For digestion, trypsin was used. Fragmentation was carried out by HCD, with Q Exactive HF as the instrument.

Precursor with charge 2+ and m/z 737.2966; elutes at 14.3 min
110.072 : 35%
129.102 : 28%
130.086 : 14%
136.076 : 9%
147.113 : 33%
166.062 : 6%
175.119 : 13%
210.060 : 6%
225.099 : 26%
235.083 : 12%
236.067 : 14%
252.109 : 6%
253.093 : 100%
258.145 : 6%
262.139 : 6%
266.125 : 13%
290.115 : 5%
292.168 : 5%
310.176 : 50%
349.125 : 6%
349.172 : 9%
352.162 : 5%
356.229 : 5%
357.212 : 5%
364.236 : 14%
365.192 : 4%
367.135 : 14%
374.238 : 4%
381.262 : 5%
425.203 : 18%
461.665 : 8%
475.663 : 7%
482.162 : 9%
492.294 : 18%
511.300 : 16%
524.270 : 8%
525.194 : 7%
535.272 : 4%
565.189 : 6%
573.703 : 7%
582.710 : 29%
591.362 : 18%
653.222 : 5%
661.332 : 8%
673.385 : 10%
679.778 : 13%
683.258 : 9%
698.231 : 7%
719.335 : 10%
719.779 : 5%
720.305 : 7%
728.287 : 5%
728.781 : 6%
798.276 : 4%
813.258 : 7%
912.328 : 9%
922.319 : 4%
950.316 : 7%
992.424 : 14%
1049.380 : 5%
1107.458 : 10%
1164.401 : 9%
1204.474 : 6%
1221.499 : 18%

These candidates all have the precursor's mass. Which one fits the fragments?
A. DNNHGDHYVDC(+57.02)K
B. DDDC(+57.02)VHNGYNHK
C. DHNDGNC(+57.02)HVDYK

The answer is C. Matching b and y ions: 3 for A, 2 for B and 20 for C.

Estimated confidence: 0.99
What each peak is: 147.113 y1; 310.176 y2; 425.203 y3; 524.270 y4; 661.332 y5; 992.424 y8; 1107.458 y9; 1221.499 y10; 679.778 y11(2+); 253.093 b2; 367.135 b3; 482.162 b4; 653.222 b6; 813.258 b7; 950.316 b8; 475.663 b8(2+); 1049.380 b9; 525.194 b9(2+); 1164.401 b10; 582.710 b10(2+); 129.102 y1-H2O; 130.086 y1-NH3; 292.168 y2-H2O; 1204.474 y10-NH3; 235.083 b2-H2O; 349.125 b3-H2O; 573.703 b10-H2O(2+); 225.099 a2; 922.319 a8; 728.287 precursor-H2O(2+); 728.781 precursor-NH3(2+); 252.109 internal HN; 352.162 internal HVD; 110.072 imm(H); 136.076 imm(Y)